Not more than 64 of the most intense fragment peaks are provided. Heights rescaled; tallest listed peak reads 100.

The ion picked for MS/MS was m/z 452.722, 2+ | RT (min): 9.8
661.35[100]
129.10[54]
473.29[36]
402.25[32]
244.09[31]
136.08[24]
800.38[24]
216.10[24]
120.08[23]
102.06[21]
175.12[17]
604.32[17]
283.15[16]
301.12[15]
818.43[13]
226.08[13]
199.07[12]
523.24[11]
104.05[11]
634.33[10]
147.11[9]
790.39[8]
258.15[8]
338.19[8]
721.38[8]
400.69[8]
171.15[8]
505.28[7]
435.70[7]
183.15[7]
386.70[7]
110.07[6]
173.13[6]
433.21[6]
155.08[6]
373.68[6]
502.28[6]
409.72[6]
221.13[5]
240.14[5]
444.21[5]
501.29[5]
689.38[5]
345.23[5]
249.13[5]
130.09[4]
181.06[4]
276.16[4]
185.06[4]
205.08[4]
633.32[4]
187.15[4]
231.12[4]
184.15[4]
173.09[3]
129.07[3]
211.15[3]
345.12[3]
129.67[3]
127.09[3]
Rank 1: NEGMAGAVR, probability 0.99
Molecular formula: C35H61N13O13S
Cleavages seen: 7 of 8
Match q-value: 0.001
Protein match: Cysteine synthase (SAMN02745219_02664, A0A1M6JN86)
Observed mass: 903.429 Da
Cleavage: one end was not made by the enzyme
Residues whose order the peaks leave open: A7-V8
Ions assigned:
661.35[100] y7
129.10[54] n/a
473.29[36] y5
402.25[32] y4
244.09[31] b2
136.08[24] n/a
800.38[24] n/a
216.10[24] a2
120.08[23] n/a
102.06[21] imm. E
175.12[17] y1
604.32[17] y6
283.15[16] n/a
301.12[15] b3
818.43[13] n/a
226.08[13] b2-H2O
199.07[12] n/a
523.24[11] n/a
104.05[11] imm. M
634.33[10] n/a
147.11[9] n/a
790.39[8] y8
258.15[8] n/a
338.19[8] n/a
721.38[8] n/a
400.69[8] n/a
171.15[8] n/a
505.28[7] n/a
435.70[7] n/a
183.15[7] n/a
386.70[7] n/a
110.07[6] n/a
173.13[6] n/a
433.21[6] n/a
155.08[6] n/a
373.68[6] n/a
502.28[6] n/a
409.72[6] n/a
221.13[5] n/a
240.14[5] n/a
444.21[5] precursor-NH3 2+
501.29[5] n/a
689.38[5] n/a
345.23[5] y3
249.13[5] n/a
130.09[4] n/a
181.06[4] n/a
276.16[4] n/a
185.06[4] n/a
205.08[4] n/a
633.32[4] n/a
187.15[4] n/a
231.12[4] n/a
184.15[4] n/a
173.09[3] n/a
129.07[3] int AG
211.15[3] n/a
345.12[3] n/a
129.67[3] n/a
127.09[3] n/a

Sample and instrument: Sampled organism(s): Desulfofundulus sp. TPOSR. Recorded for this sample: strain: TPOSR (DSM 110707); genome: GCF_011393055.1; material: cells; time: mid-exponential phase. Proteins were digested with trypsin. Acquisition: HCD on Orbitrap Exploris 480.